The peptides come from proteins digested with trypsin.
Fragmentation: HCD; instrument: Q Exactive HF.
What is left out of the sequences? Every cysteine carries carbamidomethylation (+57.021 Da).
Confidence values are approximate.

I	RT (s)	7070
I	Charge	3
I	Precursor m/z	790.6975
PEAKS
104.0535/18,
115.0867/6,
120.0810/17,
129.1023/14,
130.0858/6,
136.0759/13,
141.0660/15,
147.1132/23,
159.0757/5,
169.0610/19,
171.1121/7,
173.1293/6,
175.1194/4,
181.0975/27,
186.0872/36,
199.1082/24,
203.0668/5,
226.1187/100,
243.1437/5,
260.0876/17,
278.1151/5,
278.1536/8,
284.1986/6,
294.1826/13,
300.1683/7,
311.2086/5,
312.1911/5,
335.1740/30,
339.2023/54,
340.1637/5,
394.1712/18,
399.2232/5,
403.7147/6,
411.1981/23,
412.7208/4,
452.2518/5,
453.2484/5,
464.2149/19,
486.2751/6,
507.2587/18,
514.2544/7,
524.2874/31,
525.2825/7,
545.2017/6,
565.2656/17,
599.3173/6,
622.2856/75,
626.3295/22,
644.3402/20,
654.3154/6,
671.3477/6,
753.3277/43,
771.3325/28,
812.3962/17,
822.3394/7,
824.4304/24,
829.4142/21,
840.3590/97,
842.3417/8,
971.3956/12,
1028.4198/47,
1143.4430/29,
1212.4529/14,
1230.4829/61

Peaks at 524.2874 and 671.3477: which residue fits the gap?
Gap of 147.0603 observed, consistent with residue mass 147.0684 for phenylalanine (F).

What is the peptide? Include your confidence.
ANPQIFGTPTISDGMSMGTEGMK
Estimated probability: 99%

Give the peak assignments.
226.1187 internal PQ
840.3590 y8
622.2856 y6
1230.4829 y12
339.2023 internal PQI
1028.4198 y10
753.3277 y7
186.0872 b2
524.2874 b5
335.1740 y3
1143.4430 y11
771.3325 y15²⁺
181.0975 internal TP-H2O
199.1082 internal TP
411.1981 b4
147.1132 y1
829.4142 b8
644.3402 internal PQIFGT
169.0610 b2-NH3
464.2149 y4
394.1712 b4-NH3
104.0535 immonium M
507.2587 b5-NH3
812.3962 b8-NH3
120.0810 immonium F
260.0876 internal SDG
565.2656 y5
141.0660 internal GT-H2O
1212.4529 y12-H2O
129.1023 y1-H2O
294.1826 internal PTI-H2O
971.3956 y9
278.1536 y2
171.1121 internal TP-CO
822.3394 y8-H2O
130.0858 y1-NH3
671.3477 b6
654.3154 b6-NH3
399.2232 internal PTIS
159.0757 internal GT
203.0668 internal SD
453.2484 internal NPQI
312.1911 internal PTI
340.1637 internal NPQ

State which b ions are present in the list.
b2, b4, b5, b6 and b8.

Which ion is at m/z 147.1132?
m/z 147.1132 is y1: the last residue (K), charge 1+.